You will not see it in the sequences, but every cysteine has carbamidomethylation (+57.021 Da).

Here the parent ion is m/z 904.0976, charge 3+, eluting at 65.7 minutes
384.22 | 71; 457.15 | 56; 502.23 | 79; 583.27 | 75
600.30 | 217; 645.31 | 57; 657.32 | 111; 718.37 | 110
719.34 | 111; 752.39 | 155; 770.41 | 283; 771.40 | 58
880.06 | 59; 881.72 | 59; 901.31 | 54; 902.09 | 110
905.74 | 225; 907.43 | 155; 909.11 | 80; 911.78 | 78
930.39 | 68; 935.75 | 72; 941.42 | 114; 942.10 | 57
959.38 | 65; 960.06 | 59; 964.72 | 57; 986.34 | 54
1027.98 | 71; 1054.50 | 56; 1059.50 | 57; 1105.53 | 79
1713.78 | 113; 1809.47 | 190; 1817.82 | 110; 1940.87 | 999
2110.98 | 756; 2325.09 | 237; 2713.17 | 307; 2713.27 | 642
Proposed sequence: TDGLNVGLPEGQMGNSEVGHMNLGAGR [low, 60%]
Peaks accounted for:
583.27 → b6-NH3
600.30 → b6
657.32 → b7
718.37 → y7
770.41 → b8
1105.53 → y22^2
1940.87 → y19
2110.98 → y21

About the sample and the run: The sample was obtained from Flavobacterium johnsoniae. Recorded for this sample: medium: CYE medium. Digestion protease: trypsin. The data come from timsTOF Pro.